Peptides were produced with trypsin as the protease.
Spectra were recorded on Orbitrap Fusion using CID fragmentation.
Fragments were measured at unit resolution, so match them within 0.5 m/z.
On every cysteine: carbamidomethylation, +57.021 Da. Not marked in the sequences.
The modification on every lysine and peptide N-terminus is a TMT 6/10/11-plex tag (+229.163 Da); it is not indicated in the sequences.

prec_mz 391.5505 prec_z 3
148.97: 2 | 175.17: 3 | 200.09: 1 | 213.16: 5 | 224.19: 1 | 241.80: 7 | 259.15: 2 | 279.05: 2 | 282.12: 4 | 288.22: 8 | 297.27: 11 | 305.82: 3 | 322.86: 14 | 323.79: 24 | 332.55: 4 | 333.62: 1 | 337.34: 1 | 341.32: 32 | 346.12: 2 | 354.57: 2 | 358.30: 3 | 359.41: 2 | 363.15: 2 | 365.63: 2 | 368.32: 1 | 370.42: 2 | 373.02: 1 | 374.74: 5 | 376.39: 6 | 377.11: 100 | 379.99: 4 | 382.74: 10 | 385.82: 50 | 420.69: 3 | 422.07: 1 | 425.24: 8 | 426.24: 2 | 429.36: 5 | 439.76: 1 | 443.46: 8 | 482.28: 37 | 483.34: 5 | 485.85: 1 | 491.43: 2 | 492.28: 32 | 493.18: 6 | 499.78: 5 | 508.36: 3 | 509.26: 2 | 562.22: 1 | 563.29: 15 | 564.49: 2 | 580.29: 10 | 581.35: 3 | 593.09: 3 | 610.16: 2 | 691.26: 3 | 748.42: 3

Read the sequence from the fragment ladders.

Taking the precursor at m/z 391.5505 with its charge of 3+, we get a neutral mass of 1171.630 Da.

Starting from water plus a proton (19.018), the y series reads from the C-terminus:
y1 175.17: +156.15 = R
y2 288.22: +113.05 = L/I
y3 425.24: +137.02 = H
y4 482.28: +57.04 = G
Spacing between the final y ion and MH+: 690.36 = residues not identified by this step

b ladder as read from the N-terminus, with a proton (1.007) as the base:
b1 377.11: +376.10 = F with the terminal +229.16
b2 492.28: +115.17 = D
b3 563.29: +71.01 = A
b4 691.26: +127.97 = Q
b5 748.42: +57.16 = G
Interval from the last b ion to the full peptide (MH+ less H2O): 406.21 = residues not identified by this step

The peptide matched here is FDAQGHLR; its mass is calculated as 1171.630 Da. The mass differences alone cannot distinguish L from I.

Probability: 99%
Interpreted peaks:
175.17: y1
213.16: y3(2+)
241.80: y4(2+)
288.22: y2
297.27: y5-NH3(2+)
305.82: y5(2+)
341.32: y6(2+)
374.74: b5(2+)
377.11: b1
385.82: prec-H2O(3+)
425.24: y3
426.24: y3 M+1
443.46: b6(2+)
482.28: y4
483.34: y4 M+1
492.28: b2
493.18: b2 M+1
499.78: b7(2+)
563.29: b3
564.49: b3 M+1
691.26: b4
748.42: b5